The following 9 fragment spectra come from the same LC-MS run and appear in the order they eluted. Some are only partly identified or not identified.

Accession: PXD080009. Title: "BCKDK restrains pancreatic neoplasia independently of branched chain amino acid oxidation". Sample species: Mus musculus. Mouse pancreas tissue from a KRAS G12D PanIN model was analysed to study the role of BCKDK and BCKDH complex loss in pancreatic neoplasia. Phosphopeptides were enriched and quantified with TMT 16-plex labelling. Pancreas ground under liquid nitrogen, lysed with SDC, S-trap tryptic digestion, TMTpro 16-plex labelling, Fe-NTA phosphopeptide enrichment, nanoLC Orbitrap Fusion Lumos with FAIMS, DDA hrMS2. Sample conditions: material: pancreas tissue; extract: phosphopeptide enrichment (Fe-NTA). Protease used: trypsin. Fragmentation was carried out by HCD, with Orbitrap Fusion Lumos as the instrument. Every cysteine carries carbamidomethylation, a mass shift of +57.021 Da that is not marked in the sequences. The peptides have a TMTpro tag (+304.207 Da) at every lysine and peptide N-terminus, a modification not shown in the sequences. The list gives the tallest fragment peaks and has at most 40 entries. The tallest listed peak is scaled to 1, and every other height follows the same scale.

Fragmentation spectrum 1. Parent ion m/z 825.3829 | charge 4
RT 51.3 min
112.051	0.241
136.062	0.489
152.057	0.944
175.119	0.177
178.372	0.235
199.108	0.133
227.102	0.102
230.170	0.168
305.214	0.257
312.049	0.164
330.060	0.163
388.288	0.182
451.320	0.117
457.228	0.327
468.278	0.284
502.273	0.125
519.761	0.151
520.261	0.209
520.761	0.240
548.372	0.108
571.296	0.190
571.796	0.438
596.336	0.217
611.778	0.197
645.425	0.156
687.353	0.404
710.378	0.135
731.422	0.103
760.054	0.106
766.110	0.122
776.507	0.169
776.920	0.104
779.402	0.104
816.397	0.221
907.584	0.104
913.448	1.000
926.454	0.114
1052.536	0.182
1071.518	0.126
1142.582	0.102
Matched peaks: 913.448 y8 | 687.353 y6 | 457.228 y8++ | 468.278 b1 | 305.214 tag ion | 816.397 y7 | 596.336 b2 | 175.119 y1 | 710.378 b3 | 1071.518 y10 | 502.273 y4 | 926.454 b5 | 779.402 b4-H2O
Proposed sequence: YQNSES[+79.9663]GEKNEGSESAPEGQAQQR
Assignment confidence: low, 45%
Other possibilities: YQNSESGEKNEGS[+79.9663]ESAPEGQAQQR (low, 40%); another sequence or form (very low, 15%)
The fragments leave the site open.

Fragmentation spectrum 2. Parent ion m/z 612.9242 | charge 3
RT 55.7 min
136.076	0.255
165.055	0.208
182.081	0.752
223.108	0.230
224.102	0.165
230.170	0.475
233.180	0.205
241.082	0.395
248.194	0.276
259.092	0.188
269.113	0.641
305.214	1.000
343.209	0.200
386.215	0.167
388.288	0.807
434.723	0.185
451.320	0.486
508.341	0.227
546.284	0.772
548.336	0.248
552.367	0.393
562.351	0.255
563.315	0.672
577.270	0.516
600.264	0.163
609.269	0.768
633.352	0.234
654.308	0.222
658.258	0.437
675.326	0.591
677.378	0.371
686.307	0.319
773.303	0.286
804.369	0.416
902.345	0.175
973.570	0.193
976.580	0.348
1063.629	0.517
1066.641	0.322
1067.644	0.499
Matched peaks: 305.214 tag ion | 609.269 b8-H3PO4++ | 182.081 y1 | 269.113 y2 | 658.258 b8++ | 686.307 b10-H3PO4++ | 136.076 imm. Y | 434.723 b5-H3PO4++
Proposed sequence: YHGHS[+79.9663]M[+15.9949]SDPGVSY
Assignment confidence: high, 85%
Other possibilities: another sequence or form (very low, 15%)

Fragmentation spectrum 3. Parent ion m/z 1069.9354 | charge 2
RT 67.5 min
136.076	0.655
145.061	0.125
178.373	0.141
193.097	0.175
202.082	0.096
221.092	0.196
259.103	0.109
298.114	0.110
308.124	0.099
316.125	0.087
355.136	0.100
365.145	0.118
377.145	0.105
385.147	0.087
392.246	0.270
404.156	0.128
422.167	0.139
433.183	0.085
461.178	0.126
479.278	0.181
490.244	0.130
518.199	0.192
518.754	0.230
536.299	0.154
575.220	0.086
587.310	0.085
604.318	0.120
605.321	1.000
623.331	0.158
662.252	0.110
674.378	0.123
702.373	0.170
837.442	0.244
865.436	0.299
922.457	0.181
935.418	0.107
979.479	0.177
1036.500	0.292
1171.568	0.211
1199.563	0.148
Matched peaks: 605.321 b4-H3PO4 | 136.076 imm. Y | 865.436 b6-H3PO4 | 1036.500 b9-H3PO4 | 392.246 b1 | 221.092 int(YG) | 479.278 b2 | 922.457 b7-H3PO4 | 979.479 b8-H3PO4 | 193.097 int(YG-CO) | 702.373 b5-H3PO4 | 536.299 b3 | 1199.563 b10-H3PO4 | 422.167 y5-H2O | 145.061 y2-H2O | 365.145 y4-H2O | 259.103 int(GSGG) | 308.124 y3-H2O | 202.082 int(GSG)
Proposed sequence: SSGS[+79.9663]PYGGGYGSGGGSGGYGS
Assignment confidence: moderate, 80%
Other possibilities: another sequence or form (very low, 20%)

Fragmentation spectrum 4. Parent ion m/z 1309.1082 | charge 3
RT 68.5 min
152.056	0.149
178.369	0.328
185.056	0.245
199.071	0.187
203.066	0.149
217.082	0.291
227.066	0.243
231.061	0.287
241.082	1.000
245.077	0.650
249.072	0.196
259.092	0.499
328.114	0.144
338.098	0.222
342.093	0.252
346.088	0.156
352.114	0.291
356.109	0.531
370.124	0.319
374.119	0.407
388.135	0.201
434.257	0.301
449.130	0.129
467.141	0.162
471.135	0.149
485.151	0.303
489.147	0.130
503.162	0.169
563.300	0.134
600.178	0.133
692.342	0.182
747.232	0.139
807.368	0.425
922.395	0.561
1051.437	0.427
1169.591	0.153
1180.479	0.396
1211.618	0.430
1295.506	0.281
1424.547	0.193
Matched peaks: 922.395 b5 | 356.109 int(EED-H2O) | 1051.437 b6 | 807.368 b4 | 374.119 int(EED) | 1180.479 b7 | 370.124 int(EEE-H2O) | 434.257 b1 | 231.061 y2-H2O | 1295.506 b8 | 388.135 int(EEE) | 249.072 y2 | 1424.547 b9 | 692.342 b3 | 503.162 int(EEDE) | 346.088 y3-H2O | 563.300 b2 | 489.147 int(EEDD)
Proposed sequence: EEEDDEEDEEDEEEEEEEEDEDEEEDDDD
Assignment confidence: high, 90%

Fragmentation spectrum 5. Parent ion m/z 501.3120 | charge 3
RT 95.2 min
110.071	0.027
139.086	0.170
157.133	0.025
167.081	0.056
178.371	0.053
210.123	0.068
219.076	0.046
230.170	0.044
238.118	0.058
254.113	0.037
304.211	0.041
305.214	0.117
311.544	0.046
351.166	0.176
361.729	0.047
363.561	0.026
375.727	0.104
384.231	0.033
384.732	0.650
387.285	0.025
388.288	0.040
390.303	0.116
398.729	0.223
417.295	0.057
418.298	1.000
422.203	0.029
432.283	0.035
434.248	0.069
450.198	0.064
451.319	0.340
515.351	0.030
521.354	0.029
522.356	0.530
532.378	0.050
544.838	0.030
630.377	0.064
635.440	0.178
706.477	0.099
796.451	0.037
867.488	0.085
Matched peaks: 418.298 b1 | 522.356 y2 | 451.319 y1 | 635.440 y3 | 139.086 int(S[-18.0106]P-CO) | 305.214 tag ion | 390.303 a1 | 706.477 y4 | 867.488 b6 | 450.198 int(PDS[-18.0106]PA) | 630.377 b3 | 238.118 int(S[-18.0106]PA) | 167.081 int(S[-18.0106]P) | 796.451 b5 | 515.351 b2
Proposed sequence: LPDS[-18.0106]PALAK
Assignment confidence: high, 85%
Other possibilities: another sequence or form (very low, 15%)

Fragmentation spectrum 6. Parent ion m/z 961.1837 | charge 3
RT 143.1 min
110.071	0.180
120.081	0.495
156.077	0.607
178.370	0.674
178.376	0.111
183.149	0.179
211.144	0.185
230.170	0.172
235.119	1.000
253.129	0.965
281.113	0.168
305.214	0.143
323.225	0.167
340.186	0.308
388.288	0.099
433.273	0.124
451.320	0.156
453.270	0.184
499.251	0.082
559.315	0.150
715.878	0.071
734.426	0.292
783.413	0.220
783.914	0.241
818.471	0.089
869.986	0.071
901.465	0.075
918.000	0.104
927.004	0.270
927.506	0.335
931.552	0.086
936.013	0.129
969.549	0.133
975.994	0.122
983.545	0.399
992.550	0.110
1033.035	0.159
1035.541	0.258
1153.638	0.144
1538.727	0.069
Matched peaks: 235.119 y2-H2O | 253.129 y2 | 156.077 y1 | 120.081 imm. F | 983.545 b13-H3PO4++ | 927.506 b12-H3PO4++ iso1 | 340.186 int(PIE) | 734.426 b8-H3PO4++ | 927.004 b12-H3PO4++ | 1035.541 b7-H3PO4 | 783.914 b8++ iso1 | 783.413 b8++ | 211.144 int(IP) | 453.270 int(IPIE) | 110.071 imm. H | 183.149 int(IP-CO) | 559.315 b3-H3PO4 | 305.214 tag ion | 433.273 b1 | 975.994 b12++ | 818.471 y7 | 931.552 y8 | 499.251 int(PSSNI) | 869.986 b11-H3PO4++
Proposed sequence: QGS[+79.9663]FTIDKPSSNIPIELIPH
Assignment confidence: high, 85%
Other possibilities: another sequence or form (very low, 15%)

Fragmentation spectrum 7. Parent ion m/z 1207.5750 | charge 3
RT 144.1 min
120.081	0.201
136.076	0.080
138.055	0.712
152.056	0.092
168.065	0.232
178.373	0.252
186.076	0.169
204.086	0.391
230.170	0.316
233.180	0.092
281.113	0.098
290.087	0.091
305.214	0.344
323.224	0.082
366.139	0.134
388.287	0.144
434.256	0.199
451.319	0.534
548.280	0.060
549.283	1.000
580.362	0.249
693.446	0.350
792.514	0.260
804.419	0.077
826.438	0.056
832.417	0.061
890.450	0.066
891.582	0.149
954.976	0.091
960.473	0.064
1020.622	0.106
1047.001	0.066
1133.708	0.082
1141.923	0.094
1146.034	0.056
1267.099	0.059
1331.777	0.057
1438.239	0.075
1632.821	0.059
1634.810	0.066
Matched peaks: 549.283 b2 | 451.319 y1 | 693.446 y3 | 305.214 tag ion | 792.514 y4 | 580.362 y2 | 434.256 b1 | 891.582 y5 | 1020.622 y6 | 954.976 b10++ | 1133.708 y7 | 804.419 a4 | 1047.001 b12-H3PO4++ | 890.450 b9++ | 960.473 b5 | 832.417 b4 | 1331.777 y9-H3PO4
Proposed sequence: EDPWQEEKEES[+79.9663]DT[+79.9663]DLEVVLEK selected as M+1
Assignment confidence: very high, 99%

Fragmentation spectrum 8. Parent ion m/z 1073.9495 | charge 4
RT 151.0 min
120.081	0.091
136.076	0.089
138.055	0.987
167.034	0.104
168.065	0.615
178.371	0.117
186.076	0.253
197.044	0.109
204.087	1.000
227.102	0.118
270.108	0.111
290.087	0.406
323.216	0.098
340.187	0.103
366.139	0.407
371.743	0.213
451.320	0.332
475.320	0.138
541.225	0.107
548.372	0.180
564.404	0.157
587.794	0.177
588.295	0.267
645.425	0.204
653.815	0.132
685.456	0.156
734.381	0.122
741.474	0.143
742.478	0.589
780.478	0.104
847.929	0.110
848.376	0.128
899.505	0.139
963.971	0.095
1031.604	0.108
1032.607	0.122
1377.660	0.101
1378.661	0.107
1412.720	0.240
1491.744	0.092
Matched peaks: 742.478 y4 | 451.320 y1 | 371.743 y4++ | 645.425 y3 | 548.372 y2 | 323.216 y3++
Proposed sequence: KESGGS[+79.9663]DDEDEDDDDDESSEDSEDEEPPPK selected as M+2
Assignment confidence: very low, 20%
Other possibilities: KES[+79.9663]GGSDDEDEDDDDDESSEDSEDEEPPPK selected as M+2 (very low, 15%); KESGGSDDEDEDDDDDESSEDS[+79.9663]EDEEPPPK selected as M+2 (very low, 10%); KESGGSDDEDEDDDDDES[+79.9663]SEDSEDEEPPPK selected as M+2 (very low, 10%); another sequence or form (low, 45%)
The fragments leave the site open.

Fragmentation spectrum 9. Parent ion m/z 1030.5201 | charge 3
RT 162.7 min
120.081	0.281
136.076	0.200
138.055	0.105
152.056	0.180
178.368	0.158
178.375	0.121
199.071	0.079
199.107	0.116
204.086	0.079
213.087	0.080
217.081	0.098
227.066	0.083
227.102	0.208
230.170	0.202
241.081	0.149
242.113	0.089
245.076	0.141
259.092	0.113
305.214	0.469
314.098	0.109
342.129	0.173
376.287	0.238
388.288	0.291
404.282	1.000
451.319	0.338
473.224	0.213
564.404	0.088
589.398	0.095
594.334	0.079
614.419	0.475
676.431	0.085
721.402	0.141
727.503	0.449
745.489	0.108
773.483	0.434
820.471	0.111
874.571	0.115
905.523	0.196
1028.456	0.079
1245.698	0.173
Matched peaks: 404.282 b1 | 614.419 b3 | 305.214 tag ion | 727.503 b4 | 773.483 int(PSGVK) | 120.081 imm. F | 376.287 a1 | 473.224 y4 | 905.523 y5 | 1245.698 y9 | 342.129 int(PED) | 874.571 b5 | 589.398 int(GVK) | 242.113 int(PSG) | 676.431 int(SGVK)
Proposed sequence: VPLLFS[+79.9663]DEEDSEVPSGVKPEDL
Assignment confidence: high, 85%
Other possibilities: another sequence or form (very low, 15%)